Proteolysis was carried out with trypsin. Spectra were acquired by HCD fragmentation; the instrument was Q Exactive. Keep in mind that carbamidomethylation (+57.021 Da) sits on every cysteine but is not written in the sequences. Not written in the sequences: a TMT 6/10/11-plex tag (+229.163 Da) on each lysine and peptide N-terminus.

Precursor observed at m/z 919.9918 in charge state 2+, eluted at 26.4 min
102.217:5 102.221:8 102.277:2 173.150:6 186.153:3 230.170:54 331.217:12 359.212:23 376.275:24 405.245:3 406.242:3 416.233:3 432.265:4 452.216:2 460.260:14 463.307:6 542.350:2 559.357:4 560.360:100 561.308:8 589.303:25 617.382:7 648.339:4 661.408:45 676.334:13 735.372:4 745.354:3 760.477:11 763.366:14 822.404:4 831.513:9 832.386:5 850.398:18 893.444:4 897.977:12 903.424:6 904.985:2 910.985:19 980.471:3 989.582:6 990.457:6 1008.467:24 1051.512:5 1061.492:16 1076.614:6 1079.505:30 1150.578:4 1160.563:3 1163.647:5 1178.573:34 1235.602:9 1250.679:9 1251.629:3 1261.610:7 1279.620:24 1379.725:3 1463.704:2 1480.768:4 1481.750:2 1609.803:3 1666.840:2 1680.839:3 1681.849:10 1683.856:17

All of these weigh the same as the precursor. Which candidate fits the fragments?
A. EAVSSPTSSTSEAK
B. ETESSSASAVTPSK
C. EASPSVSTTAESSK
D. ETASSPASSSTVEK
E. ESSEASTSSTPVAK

Result: B, ETESSSASAVTPSK.

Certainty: very strong
Fragment annotation: {"y1": 376.275, "y2": 463.307, "y3": 560.360, "y4": 661.408, "y5": 760.477, "y6": 831.513, "y8": 989.582, "y9": 1076.614, "y10": 1163.647, "y11": 1250.679, "y12": 1379.725, "y13": 1480.768, "b1": 359.212, "b2": 460.260, "b3": 589.303, "b4": 676.334, "b5": 763.366, "b6": 850.398, "b8": 1008.467, "b9": 1079.505, "b10": 1178.573, "b11": 1279.620, "b13": 1463.704, "y3-18": 542.350, "b5-18": 745.354, "b6-18": 832.386, "b7-18": 903.424, "b8-18": 990.457, "b9-18": 1061.492, "b10-18": 1160.563, "b11-18": 1261.610, "a1": 331.217, "a2": 432.265, "a3": 561.308, "a4": 648.339, "a5": 735.372, "a6": 822.404, "a8": 980.471, "a9": 1051.512, "a10": 1150.578, "a11": 1251.629, "parent-18^2+": 910.985, "intact tag": 230.170}